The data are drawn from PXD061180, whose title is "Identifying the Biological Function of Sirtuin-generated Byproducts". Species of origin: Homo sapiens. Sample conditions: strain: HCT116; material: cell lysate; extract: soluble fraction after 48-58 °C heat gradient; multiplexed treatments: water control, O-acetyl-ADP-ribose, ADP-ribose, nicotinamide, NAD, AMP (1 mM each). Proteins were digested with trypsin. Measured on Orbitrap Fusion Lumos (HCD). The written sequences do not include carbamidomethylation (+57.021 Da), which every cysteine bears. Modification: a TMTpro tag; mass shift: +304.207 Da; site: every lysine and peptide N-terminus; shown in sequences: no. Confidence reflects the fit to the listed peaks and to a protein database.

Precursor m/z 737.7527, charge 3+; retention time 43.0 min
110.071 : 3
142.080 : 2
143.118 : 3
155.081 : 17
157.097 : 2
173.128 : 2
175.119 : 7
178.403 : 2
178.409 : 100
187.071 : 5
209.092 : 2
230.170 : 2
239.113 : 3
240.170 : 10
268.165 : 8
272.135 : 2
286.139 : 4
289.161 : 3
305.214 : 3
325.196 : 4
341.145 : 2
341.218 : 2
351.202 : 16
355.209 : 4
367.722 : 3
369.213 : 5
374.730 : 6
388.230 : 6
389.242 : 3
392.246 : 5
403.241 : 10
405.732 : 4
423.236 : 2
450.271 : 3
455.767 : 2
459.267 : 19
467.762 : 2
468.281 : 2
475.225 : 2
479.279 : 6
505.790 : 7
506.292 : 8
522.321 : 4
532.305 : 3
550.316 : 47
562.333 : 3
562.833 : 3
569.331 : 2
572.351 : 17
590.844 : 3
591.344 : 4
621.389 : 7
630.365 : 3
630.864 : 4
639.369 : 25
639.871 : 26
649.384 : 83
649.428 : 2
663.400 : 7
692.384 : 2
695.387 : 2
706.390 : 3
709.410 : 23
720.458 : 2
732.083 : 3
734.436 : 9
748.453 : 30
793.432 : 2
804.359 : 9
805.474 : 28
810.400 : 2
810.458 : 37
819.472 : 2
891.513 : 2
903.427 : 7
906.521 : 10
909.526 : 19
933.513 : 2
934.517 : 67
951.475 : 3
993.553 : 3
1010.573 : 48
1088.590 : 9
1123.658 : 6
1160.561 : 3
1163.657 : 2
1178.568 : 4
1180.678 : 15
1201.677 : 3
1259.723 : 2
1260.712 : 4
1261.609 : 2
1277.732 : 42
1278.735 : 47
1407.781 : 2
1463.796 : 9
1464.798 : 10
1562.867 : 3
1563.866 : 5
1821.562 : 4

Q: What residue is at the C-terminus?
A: The residue is arginine (R).

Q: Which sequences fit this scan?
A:
1) SSAVVGEPGITVTHLAVNR (confidence 99%)

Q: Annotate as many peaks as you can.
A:
110.071	immonium H
155.081	int(PG)
157.097	int(VG)
175.119	y1
187.071	int(GE)
239.113	int(TH)
268.165	int(PGI)
272.135	y2-NH3
286.139	int(VGE)
289.161	y2
305.214	tag ion
341.145	int(GEPG)
355.209	y6^2
369.213	int(PGIT)
388.230	y3
392.246	b1
405.732	y7^2
423.236	int(THLA)
459.267	y4
468.281	int(PGITV)
479.279	b2
505.790	y9^2
506.292	y9^2 isotope
522.321	a3
532.305	b3-H2O
550.316	b3
562.333	y10^2
562.833	y10^2 isotope
569.331	int(PGITVT)
572.351	y5
590.844	y11^2
591.344	y11^2 isotope
621.389	a4
630.365	y12-H2O^2
630.864	y12-H2O^2 isotope
639.369	y12^2
639.871	y12^2 isotope
649.384	b4
692.384	y6-NH3
709.410	y6
720.458	a5
732.083	p-NH3^3
748.453	b5
793.432	y7-NH3
805.474	b6
810.458	y7
891.513	y8-H2O
906.521	a7
909.526	y8
934.517	b7
993.553	y9-NH3
1010.573	y9
1088.590	b9
1123.658	y10
1163.657	y11-NH3
1180.678	y11
1201.677	b10
1259.723	y12-H2O
1260.712	y12-NH3
1277.732	y12
1278.735	y12 isotope
1463.796	y14
1464.798	y14 isotope
1562.867	y15

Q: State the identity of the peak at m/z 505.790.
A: m/z 505.790 is due to y9^2, that is, the last 9 residues (TVTHLAVNR), charge 2+.

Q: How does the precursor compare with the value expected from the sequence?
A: The error is +0.9 ppm, given a calculated m/z of 737.7521.

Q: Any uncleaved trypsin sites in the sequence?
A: It has none.